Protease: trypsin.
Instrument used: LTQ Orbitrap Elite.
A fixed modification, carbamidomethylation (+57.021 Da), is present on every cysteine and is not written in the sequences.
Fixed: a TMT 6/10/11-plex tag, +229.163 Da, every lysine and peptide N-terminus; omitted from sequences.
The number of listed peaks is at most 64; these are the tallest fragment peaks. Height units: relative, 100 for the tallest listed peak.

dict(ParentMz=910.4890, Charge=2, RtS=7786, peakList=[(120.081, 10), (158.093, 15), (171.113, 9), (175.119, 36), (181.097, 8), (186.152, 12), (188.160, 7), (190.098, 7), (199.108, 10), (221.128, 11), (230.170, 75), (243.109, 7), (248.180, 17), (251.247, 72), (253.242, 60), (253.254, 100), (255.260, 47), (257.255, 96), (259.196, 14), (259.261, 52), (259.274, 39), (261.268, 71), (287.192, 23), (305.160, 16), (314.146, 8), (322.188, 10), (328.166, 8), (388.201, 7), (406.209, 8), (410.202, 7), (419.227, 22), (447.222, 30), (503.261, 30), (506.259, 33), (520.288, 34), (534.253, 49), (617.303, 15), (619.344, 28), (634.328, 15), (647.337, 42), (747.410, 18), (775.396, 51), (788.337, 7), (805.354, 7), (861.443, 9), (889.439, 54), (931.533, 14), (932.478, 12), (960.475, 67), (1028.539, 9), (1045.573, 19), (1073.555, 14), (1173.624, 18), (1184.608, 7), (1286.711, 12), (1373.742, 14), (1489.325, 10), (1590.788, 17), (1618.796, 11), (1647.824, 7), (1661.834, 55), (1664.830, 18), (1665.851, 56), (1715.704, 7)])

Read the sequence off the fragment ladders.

The neutral mass of the precursor (m/z 910.4890, 2+) is 1818.963 Da.

y-ion series, C-terminus onward, starting at 19.018 (water plus a proton):
y1 175.119: +156.101 = R
y2 322.188: +147.069 = F
y4 520.288: +198.100 = tentatively P + T, order unknown
y5 634.328: +114.040 = N
y6 747.410: +113.082 = L/I
y8 931.533: +184.123 = tentatively A + L/I, order unknown
y9 1045.573: +114.040 = N
y10 1173.624: +128.051 = Q
y11 1286.711: +113.087 = L/I
y12 1373.742: +87.031 = S
End of the y ladder to MH+: 446.23 = tentatively C(+57.02) + G, after taking off the terminal +229.16, order unknown

b ladder from the N-terminus, baseline proton = 1.007:
b1 287.192: +286.185 = G with the terminal +229.16
b2 447.222: +160.030 = C(+57.02)
b3 534.253: +87.031 = S
b4 647.337: +113.084 = L/I
b5 775.396: +128.059 = Q
b6 889.439: +114.043 = N
b7 960.475: +71.036 = A
b8 1073.555: +113.080 = L/I

The steps fix GCSLQNALLN(198.100 Da)FR, where a mass stands for residues that they leave open. L = Leu or Ile.

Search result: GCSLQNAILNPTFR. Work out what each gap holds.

PT weighs 198.100, for the gap of 198.100.
The peptide's calculated mass is 1818.961 Da.

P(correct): 99%
Labelled peaks: 120.081: immonium F; 158.093: y1-NH3; 171.113: internal-PT-CO; 175.119: y1; 181.097: internal-PT-H2O; 199.108: internal-PT; 230.170: whole tag; 243.109: internal-QN; 259.196: a1; 287.192: b1; 305.160: y2-NH3; 314.146: internal-QNA; 322.188: y2; 406.209: y3-NH3; 419.227: a2; 447.222: b2; 503.261: y4-NH3; 506.259: a3; 520.288: y4; 534.253: b3; 617.303: y5-NH3; 619.344: a4; 634.328: y5; 647.337: b4; 747.410: y6; 775.396: b5; 861.443: a6; 889.439: b6; 931.533: y8; 932.478: a7; 960.475: b7; 1028.539: y9-NH3; 1045.573: y9; 1073.555: b8; 1173.624: y10; 1286.711: y11; 1373.742: y12